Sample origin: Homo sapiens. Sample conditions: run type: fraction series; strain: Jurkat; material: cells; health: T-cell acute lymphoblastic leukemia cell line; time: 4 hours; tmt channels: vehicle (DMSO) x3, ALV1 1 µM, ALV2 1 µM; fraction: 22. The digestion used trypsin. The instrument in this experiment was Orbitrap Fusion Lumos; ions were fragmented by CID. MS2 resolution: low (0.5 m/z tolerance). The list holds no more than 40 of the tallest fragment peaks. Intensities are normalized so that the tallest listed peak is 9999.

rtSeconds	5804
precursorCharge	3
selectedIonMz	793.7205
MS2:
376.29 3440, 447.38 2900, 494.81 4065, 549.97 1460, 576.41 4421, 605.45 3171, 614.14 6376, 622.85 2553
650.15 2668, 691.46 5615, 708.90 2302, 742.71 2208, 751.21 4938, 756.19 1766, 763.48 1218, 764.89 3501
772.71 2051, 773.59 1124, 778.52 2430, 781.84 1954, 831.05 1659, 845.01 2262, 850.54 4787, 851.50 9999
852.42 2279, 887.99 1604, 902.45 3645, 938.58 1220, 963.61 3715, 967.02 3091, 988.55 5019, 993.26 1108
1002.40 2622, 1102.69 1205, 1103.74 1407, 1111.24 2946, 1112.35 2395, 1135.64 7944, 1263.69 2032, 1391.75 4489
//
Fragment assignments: {"y5": 851.50, "b8": 1135.64, "y4": 691.46, "y6": 988.55, "b5": 850.54, "b10": 1391.75, "y3": 576.41, "y6^2+": 494.81, "b6": 963.61, "b13^2+": 902.45, "b11^2+": 764.89, "y1": 376.29, "b14^2+": 967.02, "y2": 447.38, "b15^2+ or y15^2+": 1002.40, "y8^2+": 622.85, "y10^2+": 708.90, "y5 isotope": 852.42, "b12^2+": 845.01, "b9": 1263.69}
Putative IDs:
1. (tmt)-FS(fo)VC(cam)VLGDQQHC(cam)DEAK(tmt), 80%
Measured neutral mass: 2378.140 Da